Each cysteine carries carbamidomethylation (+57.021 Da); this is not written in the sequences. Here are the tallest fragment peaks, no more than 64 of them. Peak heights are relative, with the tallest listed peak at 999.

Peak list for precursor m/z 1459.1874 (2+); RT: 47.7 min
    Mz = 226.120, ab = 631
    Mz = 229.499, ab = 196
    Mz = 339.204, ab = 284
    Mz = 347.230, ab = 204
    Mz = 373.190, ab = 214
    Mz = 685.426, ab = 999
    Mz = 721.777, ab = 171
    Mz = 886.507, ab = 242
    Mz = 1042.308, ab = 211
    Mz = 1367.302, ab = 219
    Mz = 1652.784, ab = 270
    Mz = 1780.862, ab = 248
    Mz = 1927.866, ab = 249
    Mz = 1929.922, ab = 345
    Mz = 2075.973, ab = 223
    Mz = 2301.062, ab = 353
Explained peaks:
347.23 y3
685.43 y6
886.51 y8
1652.78 y14
1927.87 y16
339.20 internal PQL
373.19 internal PQF
Candidate: ELFNNPQFFQMMQNMMSNPQLISK (weak)
Precursor neutral mass: 2916.360 Da

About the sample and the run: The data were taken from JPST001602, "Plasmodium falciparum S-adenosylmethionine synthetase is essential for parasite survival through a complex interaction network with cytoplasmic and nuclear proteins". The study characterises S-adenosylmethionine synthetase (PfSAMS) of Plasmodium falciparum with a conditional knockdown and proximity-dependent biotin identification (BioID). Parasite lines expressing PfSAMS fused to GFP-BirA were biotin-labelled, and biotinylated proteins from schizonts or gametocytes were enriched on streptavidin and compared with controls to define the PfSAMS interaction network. The protein sample was treated with trypsin for digestion. Fragment ions were generated by HCD.